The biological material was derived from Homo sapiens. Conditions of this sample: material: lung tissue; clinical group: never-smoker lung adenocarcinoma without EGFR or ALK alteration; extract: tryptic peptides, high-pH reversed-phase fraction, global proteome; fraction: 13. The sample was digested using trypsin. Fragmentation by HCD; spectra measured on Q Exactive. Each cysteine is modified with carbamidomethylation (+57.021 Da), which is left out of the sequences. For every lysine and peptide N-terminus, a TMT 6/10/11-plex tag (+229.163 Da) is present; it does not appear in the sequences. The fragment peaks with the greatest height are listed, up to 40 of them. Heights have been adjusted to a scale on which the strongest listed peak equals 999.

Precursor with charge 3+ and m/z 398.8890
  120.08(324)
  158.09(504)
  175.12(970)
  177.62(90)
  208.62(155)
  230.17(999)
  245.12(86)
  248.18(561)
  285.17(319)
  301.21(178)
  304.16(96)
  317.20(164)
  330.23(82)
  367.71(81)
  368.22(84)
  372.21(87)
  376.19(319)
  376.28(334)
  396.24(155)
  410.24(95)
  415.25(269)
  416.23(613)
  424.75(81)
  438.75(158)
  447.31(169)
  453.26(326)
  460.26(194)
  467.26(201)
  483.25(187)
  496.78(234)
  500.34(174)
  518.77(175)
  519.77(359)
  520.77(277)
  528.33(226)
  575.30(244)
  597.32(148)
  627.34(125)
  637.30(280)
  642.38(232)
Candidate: ANLNHPGSR, 99%
PTMs: only the fixed ones
Elemental formula: C47[13C]4H84N17[15N]O15
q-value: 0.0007
From protein: Transmembrane channel-like protein 5 (TMC5, Q6UXY8)
Residues: 177-185
Species: Homo sapiens
What each peak is:
  230.17 cleaved tag
  175.12 y(1)
  416.23 y(4)
  158.09 y(1)-NH3
  415.25 b(2)
  642.38 b(4)
  528.33 b(3)
  467.26 b(7)^2
  301.21 b(1)
  500.34 a(3)
  438.75 b(6)^2
  208.62 y(4)^2
  245.12 y(2)-NH3